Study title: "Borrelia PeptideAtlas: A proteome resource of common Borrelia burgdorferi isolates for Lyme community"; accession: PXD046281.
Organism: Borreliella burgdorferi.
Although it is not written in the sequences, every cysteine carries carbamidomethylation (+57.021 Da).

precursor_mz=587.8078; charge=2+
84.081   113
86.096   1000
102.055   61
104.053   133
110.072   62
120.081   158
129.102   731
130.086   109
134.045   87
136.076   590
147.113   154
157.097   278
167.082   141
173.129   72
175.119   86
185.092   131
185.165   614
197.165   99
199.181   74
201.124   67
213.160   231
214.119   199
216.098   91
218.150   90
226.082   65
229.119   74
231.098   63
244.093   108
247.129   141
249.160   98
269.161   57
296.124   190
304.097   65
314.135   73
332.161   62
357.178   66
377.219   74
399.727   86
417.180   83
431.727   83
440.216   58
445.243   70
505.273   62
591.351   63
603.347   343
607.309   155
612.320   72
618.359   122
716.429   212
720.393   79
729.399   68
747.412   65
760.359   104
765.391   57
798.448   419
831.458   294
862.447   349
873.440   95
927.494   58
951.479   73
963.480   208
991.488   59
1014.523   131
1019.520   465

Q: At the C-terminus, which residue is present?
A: Lysine (K)

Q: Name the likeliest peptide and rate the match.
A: [Acetyl]-IGMDIGANTLK (prob. 90%)

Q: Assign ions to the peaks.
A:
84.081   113 immonium K-NH3
86.096   1000 immonium L/I
102.055   61 unknown
104.053   133 immonium M
110.072   62 unknown
120.081   158 unknown
129.102   731 y1-H2O
130.086   109 y1-NH3
134.045   87 unknown
136.076   590 unknown
147.113   154 y1
157.097   278 unknown
167.082   141 unknown
173.129   72 unknown
175.119   86 unknown
185.092   131 unknown
185.165   614 unknown
197.165   99 unknown
199.181   74 unknown
201.124   67 unknown
213.160   231 unknown
214.119   199 unknown
216.098   91 unknown
218.150   90 unknown
226.082   65 unknown
229.119   74 unknown
231.098   63 unknown
244.093   108 unknown
247.129   141 unknown
249.160   98 unknown
269.161   57 unknown
296.124   190 unknown
304.097   65 int. GMD
314.135   73 unknown
332.161   62 unknown
357.178   66 int. DIGA
377.219   74 unknown
399.727   86 unknown
417.180   83 int. GMDI
431.727   83 unknown
440.216   58 unknown
445.243   70 unknown
505.273   62 unknown
591.351   63 unknown
603.347   343 y6
607.309   155 unknown
612.320   72 unknown
618.359   122 unknown
716.429   212 y7
720.393   79 unknown
729.399   68 unknown
747.412   65 unknown
760.359   104 unknown
765.391   57 unknown
798.448   419 unknown
831.458   294 y8
862.447   349 unknown
873.440   95 unknown
927.494   58 unknown
951.479   73 unknown
963.480   208 unknown
991.488   59 unknown
1014.523   131 unknown
1019.520   465 y10

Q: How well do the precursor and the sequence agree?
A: The mass error is -4.5 ppm, as the calculated m/z is 587.8105.